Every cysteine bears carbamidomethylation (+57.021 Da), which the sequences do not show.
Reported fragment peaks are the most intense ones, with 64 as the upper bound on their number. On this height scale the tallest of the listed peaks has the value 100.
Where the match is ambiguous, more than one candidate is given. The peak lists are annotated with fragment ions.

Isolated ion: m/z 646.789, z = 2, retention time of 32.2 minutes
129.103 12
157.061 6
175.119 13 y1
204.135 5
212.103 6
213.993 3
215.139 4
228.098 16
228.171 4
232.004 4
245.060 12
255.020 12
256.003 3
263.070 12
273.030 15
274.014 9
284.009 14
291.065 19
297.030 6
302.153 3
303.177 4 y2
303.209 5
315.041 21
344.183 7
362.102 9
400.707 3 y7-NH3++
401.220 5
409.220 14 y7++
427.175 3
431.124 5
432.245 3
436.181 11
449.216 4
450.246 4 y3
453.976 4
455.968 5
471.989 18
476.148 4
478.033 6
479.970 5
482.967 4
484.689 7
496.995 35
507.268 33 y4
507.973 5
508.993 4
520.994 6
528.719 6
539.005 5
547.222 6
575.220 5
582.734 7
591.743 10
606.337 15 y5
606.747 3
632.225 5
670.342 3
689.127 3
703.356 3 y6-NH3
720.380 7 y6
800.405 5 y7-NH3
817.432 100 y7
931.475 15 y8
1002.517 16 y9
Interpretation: [+43.0058]-SCANPNVGFQR, probable
Elemental formula: C52H81N19O18S
Monoisotopic mass: 1291.5728 Da
Explained intensity: 37%
Measured neutral mass: 1291.563 Da

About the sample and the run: Biological source: Homo sapiens. Protein cleavage by trypsin. Frag. method: HCD.